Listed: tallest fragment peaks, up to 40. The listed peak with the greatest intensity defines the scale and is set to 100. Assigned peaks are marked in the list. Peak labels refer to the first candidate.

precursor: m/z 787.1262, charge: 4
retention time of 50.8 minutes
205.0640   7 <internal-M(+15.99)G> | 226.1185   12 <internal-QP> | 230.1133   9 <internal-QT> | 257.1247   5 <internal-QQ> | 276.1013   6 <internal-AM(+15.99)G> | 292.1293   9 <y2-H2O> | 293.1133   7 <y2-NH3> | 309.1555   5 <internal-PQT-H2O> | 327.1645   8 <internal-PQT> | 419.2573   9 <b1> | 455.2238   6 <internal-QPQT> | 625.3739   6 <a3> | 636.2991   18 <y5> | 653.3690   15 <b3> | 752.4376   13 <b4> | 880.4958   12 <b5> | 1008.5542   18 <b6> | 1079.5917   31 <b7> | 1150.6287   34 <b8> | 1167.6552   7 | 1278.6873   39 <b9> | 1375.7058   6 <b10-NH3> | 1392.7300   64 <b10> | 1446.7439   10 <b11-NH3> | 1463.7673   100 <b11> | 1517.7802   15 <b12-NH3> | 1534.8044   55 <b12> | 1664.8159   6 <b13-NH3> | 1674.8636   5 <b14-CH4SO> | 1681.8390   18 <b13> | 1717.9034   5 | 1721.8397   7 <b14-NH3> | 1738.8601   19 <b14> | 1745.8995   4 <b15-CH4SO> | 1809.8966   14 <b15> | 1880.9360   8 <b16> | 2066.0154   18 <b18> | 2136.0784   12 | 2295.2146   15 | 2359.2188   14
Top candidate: (+304.21)-NPHVQQAAQNAAM(+15.99)GAAQGAMNQPQTQY
Estimated confidence: very strong
PTMs: a TMTpro tag on the N-terminus and oxidation on M13
Molecular formula: C124[13C]7H206N40[15N]2O44S2
Calculated mass: 3144.4790 Da
Error: -1.1 ppm
Intensity explained: 92%
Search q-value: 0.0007
Organism: Rattus norvegicus

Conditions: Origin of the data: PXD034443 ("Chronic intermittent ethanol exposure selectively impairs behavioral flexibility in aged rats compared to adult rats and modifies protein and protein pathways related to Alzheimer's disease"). Sample from Rattus norvegicus. The sample was digested using trypsin. Acquisition instrument: Q Exactive HF.